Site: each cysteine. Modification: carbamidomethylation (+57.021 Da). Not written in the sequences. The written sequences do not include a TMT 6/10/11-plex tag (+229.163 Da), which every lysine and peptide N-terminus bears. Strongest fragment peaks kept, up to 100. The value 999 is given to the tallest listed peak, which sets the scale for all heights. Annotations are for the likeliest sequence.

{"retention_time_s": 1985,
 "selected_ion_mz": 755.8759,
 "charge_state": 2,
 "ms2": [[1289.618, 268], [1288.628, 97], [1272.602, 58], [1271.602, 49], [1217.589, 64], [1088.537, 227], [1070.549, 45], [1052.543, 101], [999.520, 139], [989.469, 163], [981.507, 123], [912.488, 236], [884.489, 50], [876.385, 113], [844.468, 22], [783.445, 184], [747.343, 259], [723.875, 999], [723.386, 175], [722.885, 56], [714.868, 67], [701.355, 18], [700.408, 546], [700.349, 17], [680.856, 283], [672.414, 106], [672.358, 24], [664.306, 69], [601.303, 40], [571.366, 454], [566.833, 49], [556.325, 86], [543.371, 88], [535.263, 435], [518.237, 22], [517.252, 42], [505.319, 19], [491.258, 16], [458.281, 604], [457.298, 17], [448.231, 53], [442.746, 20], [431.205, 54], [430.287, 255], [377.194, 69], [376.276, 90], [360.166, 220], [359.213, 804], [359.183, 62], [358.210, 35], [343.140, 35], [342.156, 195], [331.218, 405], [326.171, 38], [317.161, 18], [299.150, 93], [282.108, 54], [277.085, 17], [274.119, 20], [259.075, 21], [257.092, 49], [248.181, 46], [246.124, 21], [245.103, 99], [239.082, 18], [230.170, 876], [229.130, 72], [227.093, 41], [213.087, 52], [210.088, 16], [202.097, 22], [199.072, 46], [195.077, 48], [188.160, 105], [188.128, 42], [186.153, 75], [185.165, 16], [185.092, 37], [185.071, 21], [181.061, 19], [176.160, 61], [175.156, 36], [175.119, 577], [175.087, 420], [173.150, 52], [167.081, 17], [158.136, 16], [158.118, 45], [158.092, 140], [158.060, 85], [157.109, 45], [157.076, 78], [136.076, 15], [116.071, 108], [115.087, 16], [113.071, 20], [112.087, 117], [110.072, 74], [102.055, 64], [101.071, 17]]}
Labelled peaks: 102.055 immonium E, 112.087 immonium R-NH3, 157.109 y1-H2O, 158.092 y1-NH3, 175.119 y1, 230.170 tag ion, 331.218 a1, 359.183 y2-H2O, 359.213 b1, 360.166 y2-NH3, 377.194 y2, 430.287 a2, 431.205 y3-NH3, 448.231 y3, 458.281 b2, 517.252 y4-H2O, 518.237 y4-NH3, 535.263 y4, 543.371 a3, 571.366 b3, 664.306 y5, 672.414 a4, 700.408 b4, 723.875 parent-CH4SO²⁺, 747.343 y6-CH4SO, 783.445 b5-CH4SO, 876.385 y7-CH4SO, 912.488 b6-CH4SO, 989.469 y8-CH4SO, 999.520 b7-CH4SO, 1088.537 y9-CH4SO
Candidate peptides: {"EVLEM[+15.9949]ESAW[+15.9949]R": "90%"}
Mods: oxidation on M5 and oxidation on W9; Formula: C62[13C]4H104N15[15N]O22S; Calculated mass: 1509.7336 Da; Protein's organism: Mus musculus; Residues whose order the peaks leave open: none

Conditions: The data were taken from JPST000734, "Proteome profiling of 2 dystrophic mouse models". Sampled organism(s): Mus musculus. Experimental condition: strain: C57BL/6 background; material: tibialis anterior muscle; health: mixed: healthy and Duchenne muscular dystrophy models; time: 16 weeks of age; multiplexed genotypes: wild type, mdx, mdx52 (3 mice each); fraction: IEF fraction 30. Digestion of the proteins employed trypsin. Data were collected with HCD fragmentation on Q Exactive.